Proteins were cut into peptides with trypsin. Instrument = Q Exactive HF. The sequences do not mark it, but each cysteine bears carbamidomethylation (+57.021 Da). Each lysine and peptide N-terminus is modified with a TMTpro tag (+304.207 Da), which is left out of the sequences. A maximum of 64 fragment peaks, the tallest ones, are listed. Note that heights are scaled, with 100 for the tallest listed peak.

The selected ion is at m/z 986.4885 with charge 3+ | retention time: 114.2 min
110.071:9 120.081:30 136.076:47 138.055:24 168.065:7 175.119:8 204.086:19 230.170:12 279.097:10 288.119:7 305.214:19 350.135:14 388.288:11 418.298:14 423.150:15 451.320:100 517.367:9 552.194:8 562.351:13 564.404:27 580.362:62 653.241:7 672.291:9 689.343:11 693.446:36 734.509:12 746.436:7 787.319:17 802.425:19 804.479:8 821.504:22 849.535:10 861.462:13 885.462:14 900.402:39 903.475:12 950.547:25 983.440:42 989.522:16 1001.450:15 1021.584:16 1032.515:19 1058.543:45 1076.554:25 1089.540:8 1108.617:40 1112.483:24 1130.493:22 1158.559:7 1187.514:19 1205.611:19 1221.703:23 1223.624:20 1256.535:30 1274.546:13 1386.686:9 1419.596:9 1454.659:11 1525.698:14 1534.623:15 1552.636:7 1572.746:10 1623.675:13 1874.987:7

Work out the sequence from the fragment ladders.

With m/z 986.4885 and charge 3+, the precursor has a neutral mass of 2956.444 Da.

Reading from the C-terminal end, the y series starts at water plus a proton (19.018):
y1 451.320: +432.302 = K(+304.21)
y2 580.362: +129.042 = E
y3 693.446: +113.084 = L/I
y4 821.504: +128.058 = Q
y5 950.547: +129.043 = E
y6 1021.584: +71.037 = A
y7 1108.617: +87.033 = S
y8 1221.703: +113.086 = L/I
Difference between MH+ and the last y ion: 1735.75 = an open gap

Series: b; read from: N-terminus; start: a proton (1.007):
b ion 672.291: +671.284 = an open gap
b ion 787.319: +115.028 = D
b ion 900.402: +113.083 = L/I
b ion 1001.450: +101.048 = T
b ion 1130.493: +129.043 = E
b ion 1187.514: +57.021 = G
b ion 1274.546: +87.032 = S
b ion 1552.636: +278.090 = possibly D + Y, or F + M, or M + M(+15.99) (order not shown)
b ion 1623.675: +71.039 = A

Between the cleavages of b 1623.675 and y 1221.703, by the precursor mass: 113.08 = L/I

These steps get as far as (671.284 Da)DLTEGS(278.090 Da)ALLSAEQLEK, leaving the gaps open. Read L as L or I.

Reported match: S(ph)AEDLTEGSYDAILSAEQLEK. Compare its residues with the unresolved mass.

671.284 = (tmtpro)-S(ph)AE (calculated 671.285)
278.090 = YD (calculated 278.090)
Calculated mass 2956.445 Da; observed 2956.444 Da.

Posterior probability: 0.99
Annotated peaks: 136.076 immonium Y, 279.097 internal YD, 288.119 internal TEG, 305.214 tag ion, 350.135 internal YDA, 423.150 internal GSYD, 451.320 y1, 562.351 y2-18, 580.362 y2, 672.291 b3, 689.343 b4-98, 693.446 y3, 787.319 b4, 802.425 b5-98, 804.479 y4-17, 821.504 y4, 900.402 b5, 903.475 b6-98, 950.547 y5, 983.440 b6-18, 1001.450 b6, 1021.584 y6, 1032.515 b7-98, 1089.540 b8-98, 1108.617 y7, 1112.483 b7-18, 1130.493 b7, 1187.514 b8, 1221.703 y8, 1256.535 b9-18, 1274.546 b9, 1419.596 b10-18, 1454.659 b11-98, 1525.698 b12-98, 1534.623 b11-18, 1552.636 b11, 1623.675 b12